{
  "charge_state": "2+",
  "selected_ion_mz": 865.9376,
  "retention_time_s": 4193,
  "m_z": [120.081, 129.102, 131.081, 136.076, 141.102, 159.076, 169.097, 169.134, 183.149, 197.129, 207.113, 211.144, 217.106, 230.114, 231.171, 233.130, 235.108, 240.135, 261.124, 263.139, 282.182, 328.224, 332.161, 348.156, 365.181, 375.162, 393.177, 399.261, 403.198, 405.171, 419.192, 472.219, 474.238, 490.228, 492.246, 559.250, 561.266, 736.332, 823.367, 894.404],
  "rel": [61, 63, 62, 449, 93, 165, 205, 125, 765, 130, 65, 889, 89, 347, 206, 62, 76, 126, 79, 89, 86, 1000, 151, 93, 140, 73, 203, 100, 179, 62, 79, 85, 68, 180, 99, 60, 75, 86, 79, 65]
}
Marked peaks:
- 231.171: y2
- 328.224: y3
- 399.261: y4
- 159.076: b2
- 230.114: b3
- 393.177: b4
- 492.246: b5
- 474.238: b5-H2O
- 561.266: b6-H2O
- 131.081: a2
- 365.181: a4
- 141.102: int AP-CO
- 169.097: int AP
- 183.149: int PL-CO
- 207.113: int AY-CO
- 211.144: int PL
- 233.130: int PY-CO
- 235.108: int AY
- 261.124: int PY
- 263.139: int YV
- 282.182: int APL
- 332.161: int PYA
- 348.156: int SPY
- 403.198: int PYAA
- 419.192: int SPYA
- 490.228: int PYAAS
- 136.076: imm. Y
What it could be:
#1 SAAYVSPYAASYTAPLV (0.90)
Calculated monoisotopic mass: 1729.8563 Da | Error: +2.5 ppm | Explained intensity: 84% | Bond coverage: 7 of 16 | Protein: Uncharacterized protein (HERILL_LOCUS5702, A0A7R8UKU2) | Neutral mass: 1729.861 Da | Order not shown by the fragments: S1-A2, S6-T13, L16-V17

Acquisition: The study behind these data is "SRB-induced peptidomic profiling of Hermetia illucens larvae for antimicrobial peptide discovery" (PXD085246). Species sampled: Hermetia illucens. Sample details: material: whole larvae; time: fifth-instar larvae, 24 h after challenge; treatment: untreated control; extract: 8 M urea lysate, ultrafiltration filtrate (peptides). Was there a digestion step? No, the peptides were measured without protease treatment. Spectra from Q Exactive HF-X, fragmentation method HCD.